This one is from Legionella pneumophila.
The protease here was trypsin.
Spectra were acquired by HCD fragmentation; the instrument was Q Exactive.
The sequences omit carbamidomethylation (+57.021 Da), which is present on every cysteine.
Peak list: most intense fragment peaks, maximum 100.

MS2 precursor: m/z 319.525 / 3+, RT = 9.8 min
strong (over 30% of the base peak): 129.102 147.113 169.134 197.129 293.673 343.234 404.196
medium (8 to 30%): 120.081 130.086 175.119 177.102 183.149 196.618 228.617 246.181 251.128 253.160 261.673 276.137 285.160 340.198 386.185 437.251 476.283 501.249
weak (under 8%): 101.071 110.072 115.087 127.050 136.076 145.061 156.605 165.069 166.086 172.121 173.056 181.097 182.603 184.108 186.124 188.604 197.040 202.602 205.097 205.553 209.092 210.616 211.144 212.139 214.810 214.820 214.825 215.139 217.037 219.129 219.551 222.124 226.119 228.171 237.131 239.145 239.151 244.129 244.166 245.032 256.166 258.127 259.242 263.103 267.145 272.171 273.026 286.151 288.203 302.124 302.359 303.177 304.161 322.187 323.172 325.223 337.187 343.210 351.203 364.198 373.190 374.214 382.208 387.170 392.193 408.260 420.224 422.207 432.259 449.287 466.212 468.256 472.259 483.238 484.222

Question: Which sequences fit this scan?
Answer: {"M[Oxidation]KQPIPVK": "99%"}

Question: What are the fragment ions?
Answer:
| m/z | ion |
|---|---|
| 147.113 | y1+ |
| 246.181 | y2+ |
| 343.234 | y3+ |
| 172.121 | y3++ |
| 276.137 | b2+ |
| 404.196 | b3+ |
| 202.602 | b3++ |
| 501.249 | b4+ |
| 251.128 | b4++ |
| 129.102 | y1-H2O+ |
| 130.086 | y1-NH3+ |
| 228.171 | y2-H2O+ |
| 325.223 | y3-H2O+ |
| 212.139 | b2-CH4SO+ |
| 258.127 | b2-H2O+ |
| 340.198 | b3-CH4SO+ |
| 386.185 | b3-H2O+ |
| 387.170 | b3-NH3+ |
| 437.251 | b4-CH4SO+ |
| 483.238 | b4-H2O+ |
| 484.222 | b4-NH3+ |
| 169.134 | int(PV-CO) |
| 183.149 | int(PI-CO) |
| 197.129 | int(PV) |
| 211.144 | int(PI) |
| 226.119 | int(QP) |
| 101.071 | immonium Q |